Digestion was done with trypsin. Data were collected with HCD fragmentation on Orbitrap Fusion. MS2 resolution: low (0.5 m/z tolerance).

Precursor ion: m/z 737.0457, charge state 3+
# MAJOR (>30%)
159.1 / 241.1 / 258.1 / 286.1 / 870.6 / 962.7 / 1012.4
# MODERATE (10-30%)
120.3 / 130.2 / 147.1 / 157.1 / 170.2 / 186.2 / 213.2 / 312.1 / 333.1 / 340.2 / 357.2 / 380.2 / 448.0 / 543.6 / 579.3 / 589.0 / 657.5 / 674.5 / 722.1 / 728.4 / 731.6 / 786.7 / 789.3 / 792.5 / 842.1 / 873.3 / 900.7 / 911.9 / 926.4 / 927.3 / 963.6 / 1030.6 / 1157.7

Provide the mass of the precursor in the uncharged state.
2208.115 Da, where the mass equals 3 times (m/z − 1.00728).

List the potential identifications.
WVALGVDYEMAGKDLIDSVK
How sure: very high, 99%

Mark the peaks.
147.1: y1; 159.1: immonium W; 258.1: a2; 286.1: b2; 333.1: y3; 357.2: b3; 448.0: y4; 589.0: y11^2; 674.5: y6; 789.3: y7; 792.5: y14^2; 842.1: y15^2; 870.6: y16^2; 927.3: y17^2; 962.7: y18^2; 1012.4: y19^2